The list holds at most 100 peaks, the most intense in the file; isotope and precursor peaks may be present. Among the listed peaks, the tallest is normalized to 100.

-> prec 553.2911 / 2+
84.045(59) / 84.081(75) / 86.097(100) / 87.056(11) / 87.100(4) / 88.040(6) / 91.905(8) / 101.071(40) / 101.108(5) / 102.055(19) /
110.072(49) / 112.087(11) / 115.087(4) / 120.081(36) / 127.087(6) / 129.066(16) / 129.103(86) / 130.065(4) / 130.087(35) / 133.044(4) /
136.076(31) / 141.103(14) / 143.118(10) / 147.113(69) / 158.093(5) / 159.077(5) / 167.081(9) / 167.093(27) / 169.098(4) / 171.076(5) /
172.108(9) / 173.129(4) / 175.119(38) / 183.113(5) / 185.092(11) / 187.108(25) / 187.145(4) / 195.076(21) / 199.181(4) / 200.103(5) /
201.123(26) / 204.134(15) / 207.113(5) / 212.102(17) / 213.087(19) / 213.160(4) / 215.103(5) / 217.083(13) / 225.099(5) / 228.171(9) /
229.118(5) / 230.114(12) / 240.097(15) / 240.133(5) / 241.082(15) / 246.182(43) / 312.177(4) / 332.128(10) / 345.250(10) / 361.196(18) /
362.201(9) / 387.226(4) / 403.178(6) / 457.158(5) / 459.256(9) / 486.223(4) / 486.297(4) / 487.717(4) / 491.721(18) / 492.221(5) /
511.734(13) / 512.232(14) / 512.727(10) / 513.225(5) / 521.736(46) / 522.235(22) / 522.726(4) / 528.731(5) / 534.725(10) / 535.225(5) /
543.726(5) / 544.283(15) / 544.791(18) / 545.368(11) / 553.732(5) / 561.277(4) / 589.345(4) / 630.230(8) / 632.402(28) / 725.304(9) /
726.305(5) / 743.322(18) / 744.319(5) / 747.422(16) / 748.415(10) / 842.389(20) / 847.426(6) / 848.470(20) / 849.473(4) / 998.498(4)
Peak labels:
147.113	y1 +K
246.182	y2 +V
345.250	y3 +V
545.368	y5 +SL
632.402	y6 +S
747.422	y7 +D
848.470	y8 +T
129.103	y1-H2O
130.087	y1-NH3
228.171	y2-H2O
240.097	b2-H2O
241.082	b2-NH3
457.158	b4-NH3
630.230	b6-H2O
743.322	b7-H2O
842.389	b8-H2O
101.071	a1
230.114	a2
544.283	precursor-H2O 2+
387.226	internal-SSLV
84.045	immonium E-H2O
84.081	immonium K-NH3
86.097	immonium L/I
88.040	immonium D
101.108	immonium K
102.055	immonium E
87.100	immonium L/I M+1
849.473	y8 M+1
Peptide call: QETDSSLVVK
Confidence: 99%
Modifications: none; Elemental formula: C46H80N12O19; Error: +1.2 ppm; Cleavages seen: 7 of 9; Precursor neutral mass: 1104.568 Da; Order taken from the database: Q1-E2, S6-L7

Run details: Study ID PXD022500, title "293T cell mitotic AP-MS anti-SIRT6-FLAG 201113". Sample organism: Homo sapiens. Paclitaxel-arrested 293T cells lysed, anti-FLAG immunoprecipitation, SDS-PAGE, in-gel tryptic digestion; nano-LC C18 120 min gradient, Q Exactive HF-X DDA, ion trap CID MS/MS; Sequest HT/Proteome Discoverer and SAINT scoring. The sample: strain: HEK293T; material: cells; treatment: paclitaxel (mitotic arrest); time: mitosis; medium: DMEM with 10% fetal bovine serum; extract: anti-FLAG immunoprecipitation, in-gel digest. Cleaved with trypsin. Peptides were fragmented with HCD.